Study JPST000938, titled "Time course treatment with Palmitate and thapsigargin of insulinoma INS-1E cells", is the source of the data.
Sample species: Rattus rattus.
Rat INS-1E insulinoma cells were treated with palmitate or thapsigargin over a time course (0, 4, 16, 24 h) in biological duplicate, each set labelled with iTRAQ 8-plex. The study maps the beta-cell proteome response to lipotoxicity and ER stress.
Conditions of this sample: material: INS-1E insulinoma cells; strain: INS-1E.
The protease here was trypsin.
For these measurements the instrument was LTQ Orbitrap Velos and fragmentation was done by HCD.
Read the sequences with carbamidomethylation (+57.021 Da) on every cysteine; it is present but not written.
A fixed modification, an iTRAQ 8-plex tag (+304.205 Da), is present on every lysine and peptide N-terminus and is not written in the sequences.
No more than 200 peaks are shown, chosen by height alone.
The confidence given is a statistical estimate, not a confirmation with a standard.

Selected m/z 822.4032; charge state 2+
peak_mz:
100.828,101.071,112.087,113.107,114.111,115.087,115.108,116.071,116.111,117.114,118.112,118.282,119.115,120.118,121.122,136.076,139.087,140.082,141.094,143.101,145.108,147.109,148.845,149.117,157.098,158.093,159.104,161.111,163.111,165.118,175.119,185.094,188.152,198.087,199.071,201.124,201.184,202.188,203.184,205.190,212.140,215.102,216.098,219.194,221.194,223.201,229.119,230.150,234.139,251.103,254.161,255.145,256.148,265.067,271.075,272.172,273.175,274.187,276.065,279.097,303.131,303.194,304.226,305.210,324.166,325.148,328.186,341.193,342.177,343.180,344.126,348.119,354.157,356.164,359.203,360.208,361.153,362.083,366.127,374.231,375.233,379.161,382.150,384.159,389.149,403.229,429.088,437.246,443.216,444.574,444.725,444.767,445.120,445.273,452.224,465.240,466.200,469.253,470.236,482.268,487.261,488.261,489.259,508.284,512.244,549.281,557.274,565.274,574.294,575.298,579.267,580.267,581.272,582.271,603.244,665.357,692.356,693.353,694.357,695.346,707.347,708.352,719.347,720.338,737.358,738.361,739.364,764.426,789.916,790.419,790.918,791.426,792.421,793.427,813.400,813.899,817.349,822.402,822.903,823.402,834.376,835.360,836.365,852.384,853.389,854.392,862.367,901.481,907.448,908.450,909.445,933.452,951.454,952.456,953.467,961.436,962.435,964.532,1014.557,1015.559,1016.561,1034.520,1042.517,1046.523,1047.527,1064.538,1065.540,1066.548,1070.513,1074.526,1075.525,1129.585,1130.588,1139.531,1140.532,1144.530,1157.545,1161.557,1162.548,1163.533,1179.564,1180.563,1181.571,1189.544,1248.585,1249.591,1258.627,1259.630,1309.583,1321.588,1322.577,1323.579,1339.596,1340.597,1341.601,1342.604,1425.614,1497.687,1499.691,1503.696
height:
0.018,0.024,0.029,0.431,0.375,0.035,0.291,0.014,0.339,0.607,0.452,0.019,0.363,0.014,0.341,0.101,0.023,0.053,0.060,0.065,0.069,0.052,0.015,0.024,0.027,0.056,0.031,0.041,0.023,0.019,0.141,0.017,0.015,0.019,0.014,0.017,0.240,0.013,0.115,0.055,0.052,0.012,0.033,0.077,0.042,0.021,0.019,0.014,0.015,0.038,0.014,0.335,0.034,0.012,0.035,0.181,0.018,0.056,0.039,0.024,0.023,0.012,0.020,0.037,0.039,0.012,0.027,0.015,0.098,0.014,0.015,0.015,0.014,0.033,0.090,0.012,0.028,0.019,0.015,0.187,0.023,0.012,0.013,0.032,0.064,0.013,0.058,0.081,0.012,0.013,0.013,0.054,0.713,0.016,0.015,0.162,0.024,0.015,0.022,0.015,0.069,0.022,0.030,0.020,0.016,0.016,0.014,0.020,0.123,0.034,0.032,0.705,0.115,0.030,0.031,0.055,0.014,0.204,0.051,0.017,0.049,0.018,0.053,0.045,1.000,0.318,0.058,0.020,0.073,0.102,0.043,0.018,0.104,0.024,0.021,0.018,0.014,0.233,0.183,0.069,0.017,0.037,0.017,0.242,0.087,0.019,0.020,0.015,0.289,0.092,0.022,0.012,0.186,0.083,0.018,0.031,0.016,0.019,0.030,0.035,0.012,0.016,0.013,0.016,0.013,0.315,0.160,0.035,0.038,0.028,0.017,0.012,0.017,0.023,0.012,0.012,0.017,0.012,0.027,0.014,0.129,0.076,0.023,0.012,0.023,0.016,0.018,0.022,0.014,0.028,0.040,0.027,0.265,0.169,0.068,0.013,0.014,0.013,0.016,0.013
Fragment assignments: 175.119 -> y1 +R; 272.172 -> y2 +P; 359.203 -> y3 +S; 487.261 -> y4 +Q; 574.294 -> y5 +S; 737.358 -> y6 +Y; 852.384 -> y7 +D; 951.454 -> y8 +V; 1064.538 -> y9 +I; 1179.564 -> y10 +D; 465.240 -> b1 +C; 580.267 -> b2 +D; 693.353 -> b3 +I; 792.421 -> b4 +V; 907.448 -> b5 +D; 1070.513 -> b6 +Y; 1157.545 -> b7 +S; 158.093 -> y1-NH3; 254.161 -> y2-H2O; 255.145 -> y2-NH3; 341.193 -> y3-H2O; 342.177 -> y3-NH3; 469.253 -> y4-H2O; 470.236 -> y4-NH3; 719.347 -> y6-H2O; 720.338 -> y6-NH3; 834.376 -> y7-H2O; 835.360 -> y7-NH3; 1046.523 -> y9-H2O; 1161.557 -> y10-H2O; 1162.548 -> y10-NH3; 1139.531 -> b7-H2O; 437.246 -> a1; 665.357 -> a3; 764.426 -> a4; 1042.517 -> a6; 813.400 -> p-H2O++; 822.402 -> p++; 157.098 -> internal SP-CO; 185.094 -> internal SP; 198.087 -> internal SQ-H2O; 201.124 -> internal DI-CO; 215.102 -> internal VD; 216.098 -> internal SQ; 229.119 -> internal DI; 251.103 -> internal YS; 279.097 -> internal DY; 303.131 -> internal SQS; 328.186 -> internal DIV; 348.119 -> internal DYS-H2O; 361.153 -> internal YSQ-H2O; 366.127 -> internal DYS; 379.161 -> internal YSQ; 443.216 -> internal DIVD; 466.200 -> internal YSQS; 101.071 -> imm. Q; 112.087 -> imm. R-NH3; 136.076 -> imm. Y; 305.210 -> intact tag; 113.107 -> tag reporter; 114.111 -> tag reporter; 115.108 -> tag reporter; 116.111 -> tag reporter; 117.114 -> tag reporter; 118.112 -> tag reporter; 119.115 -> tag reporter; 120.118 -> tag reporter; 121.122 -> tag reporter; 256.148 -> y2-NH3 M+1; 273.175 -> y2 M+1; 343.180 -> y3-NH3 M+1; 360.208 -> y3 M+1; 488.261 -> y4 M+1; 575.298 -> y5 M+1; 581.272 -> b2 M+1; 582.271 -> b2 M+2; 694.357 -> b3 M+1; 738.361 -> y6 M+1; 739.364 -> y6 M+2; 793.427 -> b4 M+1; 813.899 -> p-H2O++ M+1; 822.903 -> p++ M+1; 823.402 -> p++ M+2; 836.365 -> y7-NH3 M+1; 853.389 -> y7 M+1; 854.392 -> y7 M+2; 908.450 -> b5 M+1; 909.445 -> b5 M+2; 952.456 -> y8 M+1; 953.467 -> y8 M+2; 1047.527 -> y9-H2O M+1; 1065.540 -> y9 M+1; 1066.548 -> y9 M+2; 1140.532 -> b7-H2O M+1; 1163.533 -> y10-NH3 M+1; 1180.563 -> y10 M+1; 1181.571 -> y10 M+2
Peptide candidates:
1) CDIVDYSQSPR (99%)
Modified residues: only the fixed ones
Monoisotopic mass: 1642.7928 Da
Error: -0.6 ppm
Explained intensity: 71%
Backbone bonds with an ion: 10 of 10
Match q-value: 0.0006
Source protein: Very long chain fatty acid elongase 7 (Elovl7, D4ADY9)
Location: 99-109
Neutral mass: 1642.792 Da
Residues the ladder does not order: none